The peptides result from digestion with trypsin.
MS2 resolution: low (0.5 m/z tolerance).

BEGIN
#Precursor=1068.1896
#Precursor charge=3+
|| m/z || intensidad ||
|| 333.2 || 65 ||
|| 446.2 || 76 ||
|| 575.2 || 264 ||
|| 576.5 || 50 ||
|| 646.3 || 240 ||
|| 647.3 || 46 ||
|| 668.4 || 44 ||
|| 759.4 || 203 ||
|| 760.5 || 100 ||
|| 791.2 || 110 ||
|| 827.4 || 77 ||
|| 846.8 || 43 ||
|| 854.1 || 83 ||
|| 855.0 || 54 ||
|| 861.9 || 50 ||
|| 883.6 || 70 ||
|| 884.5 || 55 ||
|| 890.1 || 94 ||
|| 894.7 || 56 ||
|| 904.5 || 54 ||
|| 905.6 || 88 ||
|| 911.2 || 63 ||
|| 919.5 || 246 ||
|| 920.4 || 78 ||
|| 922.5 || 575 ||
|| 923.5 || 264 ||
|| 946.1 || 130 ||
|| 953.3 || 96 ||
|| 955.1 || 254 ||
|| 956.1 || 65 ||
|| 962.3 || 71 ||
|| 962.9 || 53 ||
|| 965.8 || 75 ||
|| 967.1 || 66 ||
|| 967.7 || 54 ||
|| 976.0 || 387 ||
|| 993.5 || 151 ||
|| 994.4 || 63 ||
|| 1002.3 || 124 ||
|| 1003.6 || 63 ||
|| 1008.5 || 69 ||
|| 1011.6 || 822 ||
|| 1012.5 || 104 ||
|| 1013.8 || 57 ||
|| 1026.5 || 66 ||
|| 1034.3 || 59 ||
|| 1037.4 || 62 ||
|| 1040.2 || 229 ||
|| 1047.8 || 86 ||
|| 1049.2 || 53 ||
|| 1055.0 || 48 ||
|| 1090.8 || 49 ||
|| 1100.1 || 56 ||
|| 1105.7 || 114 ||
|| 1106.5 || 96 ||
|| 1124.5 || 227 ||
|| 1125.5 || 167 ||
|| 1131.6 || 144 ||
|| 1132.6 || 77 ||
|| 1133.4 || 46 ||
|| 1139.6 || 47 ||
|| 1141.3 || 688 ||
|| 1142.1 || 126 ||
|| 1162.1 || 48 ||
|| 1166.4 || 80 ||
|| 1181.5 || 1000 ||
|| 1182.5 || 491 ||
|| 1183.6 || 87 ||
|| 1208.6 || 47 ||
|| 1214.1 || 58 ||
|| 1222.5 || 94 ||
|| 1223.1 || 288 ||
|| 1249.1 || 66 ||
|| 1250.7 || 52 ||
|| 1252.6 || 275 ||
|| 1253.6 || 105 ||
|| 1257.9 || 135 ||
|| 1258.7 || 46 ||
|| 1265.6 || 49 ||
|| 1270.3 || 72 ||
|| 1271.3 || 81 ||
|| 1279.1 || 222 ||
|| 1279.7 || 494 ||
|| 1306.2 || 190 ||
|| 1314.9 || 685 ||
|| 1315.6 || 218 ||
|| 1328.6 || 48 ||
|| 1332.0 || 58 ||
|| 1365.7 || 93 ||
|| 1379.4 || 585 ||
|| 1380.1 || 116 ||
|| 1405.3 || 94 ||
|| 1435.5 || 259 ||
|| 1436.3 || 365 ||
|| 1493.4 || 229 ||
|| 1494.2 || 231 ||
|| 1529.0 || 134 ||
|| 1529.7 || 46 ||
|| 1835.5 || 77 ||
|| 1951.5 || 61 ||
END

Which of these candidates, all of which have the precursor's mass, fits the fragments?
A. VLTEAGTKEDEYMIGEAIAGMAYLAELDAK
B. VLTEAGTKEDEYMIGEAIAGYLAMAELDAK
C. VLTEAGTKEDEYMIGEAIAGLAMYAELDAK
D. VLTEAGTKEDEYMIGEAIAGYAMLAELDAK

VLTEAGTKEDEYMIGEAIAGMAYLAELDAK, labeled A. How many b and y ions does each candidate match? 29 for A, 24 for B, 24 for C and 26 for D.

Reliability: very strong
Marked peaks:
| m/z | ion |
|---|---|
| 333.2 | y3 |
| 446.2 | y4 |
| 575.2 | y5 |
| 646.3 | y6 |
| 647.3 | y6 iso1 |
| 759.4 | y7 |
| 760.5 | y7 iso1 |
| 791.2 | b14++ |
| 904.5 | y8-H2O |
| 919.5 | b17++ |
| 922.5 | y8 |
| 923.5 | y8 iso1 |
| 976.0 | b18++ |
| 993.5 | y9 |
| 994.4 | y9 iso1 |
| 1011.6 | b19++ |
| 1026.5 | b10-H2O |
| 1040.2 | b20++ |
| 1105.7 | b21++ |
| 1124.5 | y10 |
| 1125.5 | y10 iso1 |
| 1141.3 | b22++ |
| 1181.5 | y11 |
| 1182.5 | y11 iso1 |
| 1222.5 | b23++ |
| 1252.6 | y12 |
| 1253.6 | y12 iso1 |
| 1279.1 | b24++ |
| 1314.9 | b25++ |
| 1365.7 | y13 |
| 1379.4 | b26++ |
| 1435.5 | b27++ |
| 1493.4 | b28++ |
| 1529.0 | b29++ |